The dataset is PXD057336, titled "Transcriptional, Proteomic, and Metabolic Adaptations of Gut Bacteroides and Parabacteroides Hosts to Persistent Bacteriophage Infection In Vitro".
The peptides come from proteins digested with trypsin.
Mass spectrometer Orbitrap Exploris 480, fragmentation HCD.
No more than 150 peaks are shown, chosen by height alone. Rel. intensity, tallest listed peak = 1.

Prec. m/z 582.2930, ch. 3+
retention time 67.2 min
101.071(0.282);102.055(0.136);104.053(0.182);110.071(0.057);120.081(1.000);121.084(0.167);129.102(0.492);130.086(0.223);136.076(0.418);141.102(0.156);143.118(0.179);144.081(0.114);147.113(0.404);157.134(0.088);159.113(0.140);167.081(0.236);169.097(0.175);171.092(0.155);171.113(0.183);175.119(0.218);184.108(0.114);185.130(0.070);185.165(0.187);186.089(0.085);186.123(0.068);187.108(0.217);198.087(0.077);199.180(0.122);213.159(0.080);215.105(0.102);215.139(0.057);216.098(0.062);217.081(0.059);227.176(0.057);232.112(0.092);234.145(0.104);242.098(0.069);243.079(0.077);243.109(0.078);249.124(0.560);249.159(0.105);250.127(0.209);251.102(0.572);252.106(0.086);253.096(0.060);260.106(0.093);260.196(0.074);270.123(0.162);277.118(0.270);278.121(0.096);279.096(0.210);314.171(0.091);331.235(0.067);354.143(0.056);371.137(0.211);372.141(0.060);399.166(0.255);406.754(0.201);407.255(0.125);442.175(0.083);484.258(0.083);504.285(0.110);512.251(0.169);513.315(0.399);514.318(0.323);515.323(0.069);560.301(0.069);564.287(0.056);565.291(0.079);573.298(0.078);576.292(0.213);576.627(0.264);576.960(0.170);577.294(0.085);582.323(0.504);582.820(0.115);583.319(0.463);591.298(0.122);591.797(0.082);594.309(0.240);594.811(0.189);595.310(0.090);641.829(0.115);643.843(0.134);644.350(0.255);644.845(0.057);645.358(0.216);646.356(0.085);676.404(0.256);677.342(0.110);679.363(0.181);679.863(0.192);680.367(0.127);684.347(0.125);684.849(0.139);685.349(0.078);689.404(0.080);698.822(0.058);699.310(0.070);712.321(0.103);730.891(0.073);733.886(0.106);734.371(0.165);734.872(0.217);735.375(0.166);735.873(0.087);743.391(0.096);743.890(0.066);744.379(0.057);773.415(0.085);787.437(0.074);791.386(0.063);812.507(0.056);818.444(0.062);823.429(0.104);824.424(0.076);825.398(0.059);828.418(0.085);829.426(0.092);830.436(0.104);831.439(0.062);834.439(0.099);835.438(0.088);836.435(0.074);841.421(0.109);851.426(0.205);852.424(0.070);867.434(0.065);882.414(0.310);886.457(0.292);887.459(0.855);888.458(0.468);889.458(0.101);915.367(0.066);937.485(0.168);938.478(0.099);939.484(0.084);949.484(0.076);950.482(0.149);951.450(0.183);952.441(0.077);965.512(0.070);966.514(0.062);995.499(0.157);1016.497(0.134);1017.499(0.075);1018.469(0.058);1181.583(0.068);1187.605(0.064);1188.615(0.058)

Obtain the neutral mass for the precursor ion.
That works out to 1743.857 Da: (m/z − 1.00728) × 3.

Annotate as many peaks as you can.
147.11 y1, 260.20 y2, 331.24 y3, 812.51 y7, 406.75 y7^2, 1187.61 y10, 594.31 y10^2, 643.84 y11^2, 679.36 y12^2, 743.39 y13^2, 260.11 b2, 129.10 y1-H2O, 130.09 y1-NH3, 734.87 y13-NH3^2, 242.10 b2-H2O, 243.08 b2-NH3, 371.14 b3-NH3, 442.18 b4-NH3, 915.37 b8-H2O, 698.82 b12-H2O^2, 699.31 b12-NH3^2, 101.07 a1, 232.11 a2, 576.29 p-H2O^3, 576.63 p-NH3^3, 102.06 E immonium, 104.05 M immonium, 372.14 b3-NH3 isotope, 407.26 y7^2 isotope, 576.96 p-NH3^3 isotope, 577.29 p-NH3^3 2nd isotope, 594.81 y10^2 isotope, 595.31 y10^2 2nd isotope, 679.86 y12^2 isotope, 680.37 y12^2 2nd isotope, 735.38 y13-NH3^2 isotope, 735.87 y13-NH3^2 2nd isotope, 743.89 y13^2 isotope, 1188.62 y10 isotope

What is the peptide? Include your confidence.
QMQAVMEDLRPDAIK [0.99]

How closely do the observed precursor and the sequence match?
Since the calculated m/z is 582.2955, the error works out to -4.4 ppm.

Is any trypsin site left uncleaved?
It has none.

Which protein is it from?
hydroxymethylpyrimidine kinase (thiD, A0A4Q5HB88, Bacteroides intestinalis), residues 64 to 78.